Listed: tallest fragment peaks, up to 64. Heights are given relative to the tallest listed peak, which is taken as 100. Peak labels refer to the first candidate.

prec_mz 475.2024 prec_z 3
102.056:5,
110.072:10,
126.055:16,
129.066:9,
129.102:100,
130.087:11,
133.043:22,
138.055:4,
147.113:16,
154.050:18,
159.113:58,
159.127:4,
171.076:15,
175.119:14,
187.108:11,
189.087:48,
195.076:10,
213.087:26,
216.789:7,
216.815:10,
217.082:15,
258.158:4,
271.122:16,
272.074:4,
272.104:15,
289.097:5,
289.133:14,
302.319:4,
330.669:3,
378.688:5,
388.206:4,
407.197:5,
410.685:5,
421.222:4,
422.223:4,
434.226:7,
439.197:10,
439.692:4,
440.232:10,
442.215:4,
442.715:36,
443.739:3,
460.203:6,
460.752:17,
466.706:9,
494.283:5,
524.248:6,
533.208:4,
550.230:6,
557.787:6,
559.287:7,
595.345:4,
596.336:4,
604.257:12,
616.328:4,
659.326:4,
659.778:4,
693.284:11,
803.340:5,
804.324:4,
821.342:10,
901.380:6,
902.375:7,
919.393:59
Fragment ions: 129.102 y1-H2O; 919.393 y8; 189.087 a2; 133.043 Imm-C(cam); 147.113 y1; 217.082 b2; 604.257 y10^2; 130.087 y1-NH3; 902.375 y8-NH3; 524.248 y9^2; 550.230 y4; 901.380 y8-H2O; 460.203 y8^2; 102.056 Imm-E; 533.208 y4-NH3; 659.778 y11-H2O^2; 804.324 y7-H2O
Match: SEC(cam)KPGTNNC(cam)EK
Reliability: 90%
Other contenders: none close
Elemental formula: C54H90N18O23S2
Error: -1.0 ppm
Intensity explained: 42%
Bonds covered: 5 of 11
Measured neutral mass: 1422.585 Da
Order not fixed by the main ion series: S1-E2, P5-N8, N9-E11

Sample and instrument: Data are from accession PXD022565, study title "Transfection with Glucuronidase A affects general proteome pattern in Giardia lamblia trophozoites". The sample is from Giardia duodenalis assemblage B. Trophozoite pellets lysed in 8 M urea, reduced, alkylated, acetone precipitated, trypsin digested; 500 ng injected in triplicate on EASY-nLC 1000 C18 60 min gradient, Q Exactive HF, top-15 data-dependent acquisition. Recorded for this sample: strain: WBC6; material: trophozoites; genotype: wild type (untransfected); medium: modified TYI-S-33. The proteins had been digested by trypsin. Precursors were fragmented using HCD; instrument: Q Exactive HF.